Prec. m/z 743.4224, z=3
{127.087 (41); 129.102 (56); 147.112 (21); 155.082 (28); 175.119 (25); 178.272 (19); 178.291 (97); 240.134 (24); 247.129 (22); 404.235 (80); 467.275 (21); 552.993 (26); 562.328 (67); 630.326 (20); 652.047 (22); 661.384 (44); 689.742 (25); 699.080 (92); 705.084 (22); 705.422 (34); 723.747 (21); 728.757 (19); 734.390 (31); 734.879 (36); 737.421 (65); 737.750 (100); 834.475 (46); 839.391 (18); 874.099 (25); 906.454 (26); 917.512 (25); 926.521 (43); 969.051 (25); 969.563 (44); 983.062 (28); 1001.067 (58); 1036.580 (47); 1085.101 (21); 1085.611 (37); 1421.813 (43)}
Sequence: RAPAAPSRPTIIRPAEPSLLD [probable, 90%]
Mods: none
Formula: C98H166N30O29
Theoretical neutral mass: 2227.2437 Da
Precursor error: +0.7 ppm
Explained intensity: 37%
From protein: Dynamin-2 (Dnm2, P39054)
Residues: 850-870
Organism: Mus musculus
Order taken from the database: P3-A5, P6-R8, P9-L19, L20-D21
Assigned peaks: 247.129 y2, 1421.813 y13, 1001.067 y19^2, 1036.580 y20^2, 467.275 b5, 404.235 b8^2, 834.475 b16-NH3^2, 926.521 b18-NH3^2, 983.062 b19-NH3^2, 737.421 parent-H2O^3, 737.750 parent-NH3^3, 240.134 internal-APA

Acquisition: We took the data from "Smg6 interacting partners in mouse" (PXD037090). Sample organism: Mus musculus. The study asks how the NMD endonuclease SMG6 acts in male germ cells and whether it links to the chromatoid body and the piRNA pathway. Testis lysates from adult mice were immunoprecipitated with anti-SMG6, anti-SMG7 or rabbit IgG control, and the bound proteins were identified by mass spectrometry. Recorded for this sample: material: chromatoid body from testis; genotype: Smg6 germ-cell conditional knockout (Ngn3-Cre); extract: DDX4 immunoprecipitation (chromatoid body isolation). The protease here was trypsin. Setup: LTQ Orbitrap Elite, HCD.